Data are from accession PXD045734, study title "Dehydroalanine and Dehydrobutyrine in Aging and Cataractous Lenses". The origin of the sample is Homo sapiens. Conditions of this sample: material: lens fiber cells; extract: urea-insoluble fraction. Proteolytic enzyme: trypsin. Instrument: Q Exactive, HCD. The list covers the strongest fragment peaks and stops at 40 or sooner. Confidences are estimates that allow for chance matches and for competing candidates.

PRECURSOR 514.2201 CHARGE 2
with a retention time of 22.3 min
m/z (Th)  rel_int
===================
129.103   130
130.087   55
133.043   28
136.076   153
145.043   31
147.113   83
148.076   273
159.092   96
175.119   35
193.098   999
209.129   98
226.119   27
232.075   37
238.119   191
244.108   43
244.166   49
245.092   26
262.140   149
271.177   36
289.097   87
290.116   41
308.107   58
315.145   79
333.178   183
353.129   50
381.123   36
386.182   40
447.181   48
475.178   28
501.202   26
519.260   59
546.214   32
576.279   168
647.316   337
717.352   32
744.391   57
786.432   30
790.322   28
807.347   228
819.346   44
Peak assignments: y1 (147.113) | y2 (262.140) | y3 (333.178) | y4 (519.260) | y5 (576.279) | y6 (647.316) | y7 (807.347) | b2 (381.123) | y1-H2O (129.103) | y1-NH3 (130.087) | y7-NH3 (790.322) | a1 (193.098) | a2 (353.129) | int. C(cam)A (232.075) | int. GW (244.108) | int. C(cam)AG (289.097) | int. AGW (315.145) | int. AGWA (386.182) | int. C(cam)AGW (475.178) | imm(C(cam)) (133.043) | imm(Y) (136.076) | imm(W) (159.092)
Peptide: (cam)-YC(cam)AGWADK
Reliability: high
Elemental formula: C45H62N12O14S | Calculated mass: 1026.4229 Da | Precursor error: +2.7 ppm | Explained intensity: 73% | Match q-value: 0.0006 | Species: Homo sapiens | Residues the ladder does not order: none